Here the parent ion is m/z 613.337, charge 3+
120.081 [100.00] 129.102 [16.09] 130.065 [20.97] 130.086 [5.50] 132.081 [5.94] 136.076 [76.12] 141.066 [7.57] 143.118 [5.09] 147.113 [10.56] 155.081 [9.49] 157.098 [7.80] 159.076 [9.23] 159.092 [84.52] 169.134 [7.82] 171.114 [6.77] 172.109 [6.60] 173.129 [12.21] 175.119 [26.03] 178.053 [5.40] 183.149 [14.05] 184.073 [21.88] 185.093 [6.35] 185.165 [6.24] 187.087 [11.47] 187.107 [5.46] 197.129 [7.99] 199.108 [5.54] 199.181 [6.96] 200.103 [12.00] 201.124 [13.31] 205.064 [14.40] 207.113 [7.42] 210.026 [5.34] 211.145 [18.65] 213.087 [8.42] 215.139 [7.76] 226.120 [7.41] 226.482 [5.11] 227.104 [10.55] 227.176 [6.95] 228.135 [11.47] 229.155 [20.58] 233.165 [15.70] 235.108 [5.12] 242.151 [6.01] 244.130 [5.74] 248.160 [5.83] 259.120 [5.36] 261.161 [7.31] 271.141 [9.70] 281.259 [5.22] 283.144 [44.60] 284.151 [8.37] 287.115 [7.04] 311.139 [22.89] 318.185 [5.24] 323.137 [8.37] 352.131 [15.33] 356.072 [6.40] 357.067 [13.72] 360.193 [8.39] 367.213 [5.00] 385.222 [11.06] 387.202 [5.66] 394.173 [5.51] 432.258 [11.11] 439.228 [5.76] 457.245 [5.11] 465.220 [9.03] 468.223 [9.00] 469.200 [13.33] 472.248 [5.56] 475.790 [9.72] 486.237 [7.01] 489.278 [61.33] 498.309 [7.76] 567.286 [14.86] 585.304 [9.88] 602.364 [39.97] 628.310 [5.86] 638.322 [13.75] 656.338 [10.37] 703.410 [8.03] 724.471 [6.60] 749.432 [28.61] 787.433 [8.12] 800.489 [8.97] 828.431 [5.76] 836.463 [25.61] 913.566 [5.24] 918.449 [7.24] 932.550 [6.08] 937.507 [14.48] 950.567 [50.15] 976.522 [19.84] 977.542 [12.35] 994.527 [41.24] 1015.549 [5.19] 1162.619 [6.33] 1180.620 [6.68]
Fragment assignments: y1 = 147.113, y2 = 248.160, y3 = 385.222, y4 = 498.309, y6 = 724.471, y8 = 950.567, y8^2 = 475.790, b2 = 311.139, b5 = 628.310, y1-H2O = 129.102, y1-NH3 = 130.086, y3-H2O = 367.213, y8-H2O = 932.550, a2 = 283.144, FGM[Oxidation] internal = 352.131, LFGM[Oxidation] internal = 465.220, PELLLH internal = 703.410, Imm-F = 120.081, Imm-Y = 136.076
Peptide: YFLFGM[Oxidation]IPELLLHTK, probability 99%
PTMs: oxidation on M6
Theoretical neutral mass: 1836.9848 Da
Share of listed intensity explained: 30%
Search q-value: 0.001
Observed mass: 1836.989 Da

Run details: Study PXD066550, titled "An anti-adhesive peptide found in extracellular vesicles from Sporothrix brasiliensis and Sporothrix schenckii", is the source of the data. Source organism: Sporothrix sp. The digest was prepared with trypsin. Which instrument and fragmentation? Orbitrap Exploris 480 and HCD.